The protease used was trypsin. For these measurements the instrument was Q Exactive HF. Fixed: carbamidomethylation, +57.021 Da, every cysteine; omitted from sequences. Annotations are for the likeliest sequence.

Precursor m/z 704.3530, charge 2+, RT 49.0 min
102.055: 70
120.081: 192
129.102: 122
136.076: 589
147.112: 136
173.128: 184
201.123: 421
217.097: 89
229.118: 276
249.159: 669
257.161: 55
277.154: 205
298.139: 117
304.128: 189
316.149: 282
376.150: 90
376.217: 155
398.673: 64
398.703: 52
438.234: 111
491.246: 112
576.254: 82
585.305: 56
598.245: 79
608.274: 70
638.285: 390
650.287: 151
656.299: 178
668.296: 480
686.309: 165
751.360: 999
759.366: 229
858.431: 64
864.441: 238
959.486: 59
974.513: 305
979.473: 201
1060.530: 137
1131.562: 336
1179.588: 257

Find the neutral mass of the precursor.
The neutral mass is 1406.691 Da, from (m/z − 1.00728) × 2.

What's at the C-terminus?
K, that is, lysine.

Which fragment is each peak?
- y1 +K, 147.112
- y3 +TQ, 376.217
- y4 +D, 491.246
- y6 +PY, 751.360
- y7 +L, 864.441
- y8 +D, 979.473
- y10 +SL, 1179.588
- b2 +VE, 229.118
- b3 +S, 316.149
- y1-H2O, 129.102
- y2-H2O, 257.161
- b3-H2O, 298.139
- a2, 201.123
- internal PYD, 376.150
- imm E, 102.055
- imm Y, 136.076

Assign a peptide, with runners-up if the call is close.
1) VESLDLPYDTQK [99%]

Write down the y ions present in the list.
y1, y3, y4, y6, y7, y8 and y10.

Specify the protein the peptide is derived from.
Heterogeneous nuclear ribonucleoprotein,putative (G4LYB8), residues 160 to 171.

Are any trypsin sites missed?
Zero.